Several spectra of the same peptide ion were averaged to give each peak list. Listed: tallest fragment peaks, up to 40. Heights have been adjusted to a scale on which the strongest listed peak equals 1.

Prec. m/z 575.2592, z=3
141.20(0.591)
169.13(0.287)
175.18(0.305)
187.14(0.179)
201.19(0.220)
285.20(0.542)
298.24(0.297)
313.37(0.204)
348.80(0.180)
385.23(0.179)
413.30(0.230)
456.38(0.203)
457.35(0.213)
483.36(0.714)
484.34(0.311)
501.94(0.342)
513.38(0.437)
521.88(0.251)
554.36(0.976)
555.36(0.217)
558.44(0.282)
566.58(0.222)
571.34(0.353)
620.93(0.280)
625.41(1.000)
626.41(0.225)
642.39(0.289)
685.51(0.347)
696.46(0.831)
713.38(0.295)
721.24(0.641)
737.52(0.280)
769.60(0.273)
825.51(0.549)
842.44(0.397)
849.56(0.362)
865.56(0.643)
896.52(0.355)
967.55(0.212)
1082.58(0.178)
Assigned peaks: 175.18 is y1 | 483.36 is y4 | 554.36 is y5 | 625.41 is y6 | 313.37 is y6^2+ | 696.46 is y7 | 348.80 is y7^2+ | 825.51 is y8 | 413.30 is y8^2+ | 896.52 is y9 | 967.55 is y10 | 1082.58 is y11 | 385.23 is y12^3+ | 620.93 is y13^2+ | 685.51 is y14^2+ | 457.35 is y14^3+ | 721.24 is y15^2+ | 769.60 is y16^2+ | 513.38 is y16^3+ | 187.14 is b2 | 571.34 is b6 | 642.39 is b7 | 169.13 is b2-H2O | 456.38 is a5 | 555.36 is y5 iso1 | 626.41 is y6 iso1
Call: ADPAESADAAEAAAGNHR
Certainty: confident, 99%
Modifications: none
Theoretical neutral mass: 1722.7558 Da
Intensity explained: 66%
Bonds covered: 14 of 17

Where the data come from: organism=Zea mays. Fragmentation: HCD. Fragment m/z values are accurate only to about 0.5.